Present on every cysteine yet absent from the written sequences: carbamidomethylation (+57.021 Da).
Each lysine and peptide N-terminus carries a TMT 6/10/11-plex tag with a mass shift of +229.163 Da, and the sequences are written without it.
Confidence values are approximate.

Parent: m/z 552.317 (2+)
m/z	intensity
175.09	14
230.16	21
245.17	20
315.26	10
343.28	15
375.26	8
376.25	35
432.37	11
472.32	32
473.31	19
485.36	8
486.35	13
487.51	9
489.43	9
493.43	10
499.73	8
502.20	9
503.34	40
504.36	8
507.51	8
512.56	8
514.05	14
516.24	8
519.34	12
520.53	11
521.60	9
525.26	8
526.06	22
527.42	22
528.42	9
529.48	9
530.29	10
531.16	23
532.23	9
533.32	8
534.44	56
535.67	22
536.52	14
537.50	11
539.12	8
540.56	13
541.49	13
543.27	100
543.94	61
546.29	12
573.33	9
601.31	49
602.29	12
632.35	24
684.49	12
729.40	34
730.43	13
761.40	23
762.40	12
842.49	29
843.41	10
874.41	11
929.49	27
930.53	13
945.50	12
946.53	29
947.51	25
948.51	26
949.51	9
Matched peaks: 175.09 -> y1, 375.26 -> y3, 503.34 -> y4, 632.35 -> y5, 761.40 -> y6, 343.28 -> b1, 472.32 -> b2, 601.31 -> b3, 729.40 -> b4, 842.49 -> b5, 929.49 -> b6, 245.17 -> y2-NH3, 315.26 -> a1, 573.33 -> a3, 543.27 -> p-H2O++, 504.36 -> y4 M+1, 602.29 -> b3 M+1, 730.43 -> b4 M+1, 762.40 -> y6 M+1, 843.41 -> b5 M+1, 930.53 -> b6 M+1
Best match: LEEQLSR (prob. 99%)
Formula: C44[13C]4H83N12[15N]O16; Calculated monoisotopic mass: 1102.6185 Da; Bond coverage: 6 of 6; Measured neutral mass: 1102.619 Da; Order not shown by the fragments: none

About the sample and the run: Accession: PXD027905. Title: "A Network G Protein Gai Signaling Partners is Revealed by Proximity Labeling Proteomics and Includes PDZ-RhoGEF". The sample comes from Homo sapiens. The protein sample was treated with trypsin for digestion. The mass spectrometer used was Orbitrap Fusion, with CID as the fragmentation method. MS2 resolution: low (0.5 m/z tolerance).